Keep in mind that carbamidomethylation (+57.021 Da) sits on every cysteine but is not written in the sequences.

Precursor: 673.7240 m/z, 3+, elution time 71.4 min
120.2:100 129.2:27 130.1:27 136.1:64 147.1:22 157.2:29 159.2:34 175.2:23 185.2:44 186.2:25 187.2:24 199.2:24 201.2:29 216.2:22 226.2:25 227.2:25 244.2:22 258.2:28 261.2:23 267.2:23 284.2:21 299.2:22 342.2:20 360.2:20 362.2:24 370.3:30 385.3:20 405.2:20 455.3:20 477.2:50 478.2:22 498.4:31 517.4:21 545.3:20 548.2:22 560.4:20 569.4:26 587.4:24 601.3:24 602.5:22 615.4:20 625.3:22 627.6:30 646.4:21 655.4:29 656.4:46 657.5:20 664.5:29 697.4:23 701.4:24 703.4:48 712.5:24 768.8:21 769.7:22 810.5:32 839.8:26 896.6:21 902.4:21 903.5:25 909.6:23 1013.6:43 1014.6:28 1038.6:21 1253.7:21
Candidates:
1. IAANLLGLSGAEVIQALTHK (secure)
PTMs: none
Chemical formula: C90H155N25O27
Intensity explained: 33%
Backbone bonds with an ion: 14 of 19
Stretches of unproven order: I1-A2, A3-N4, G7-L8, S9-A11
Fragment matches: 129.2 y1-18, 130.1 y1-17, 147.1 y1, 157.2 a2, 185.2 b2, 267.2 y2-17, 284.2 y2, 342.2 a4, 370.3 b4, 385.3 y3, 455.3 a5 or y8(2+), 498.4 y4, 569.4 y5, 627.6 y12(2+), 697.4 y6, 703.4 y14-18(2+), 712.5 y14(2+), 768.8 y15(2+), 810.5 y7, 909.6 y8, 1038.6 y9, 1253.7 y12

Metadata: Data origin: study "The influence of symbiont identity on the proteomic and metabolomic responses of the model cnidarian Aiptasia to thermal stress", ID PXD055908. The sample originates from Exaiptasia diaphana. Sample conditions: material: host tissue fraction (symbionts removed). Peptides were generated by digestion with trypsin. The fragmentation method was HCD, and the measurements were made on Orbitrap Fusion Lumos. Expect fragment mass errors of up to 0.5 m/z.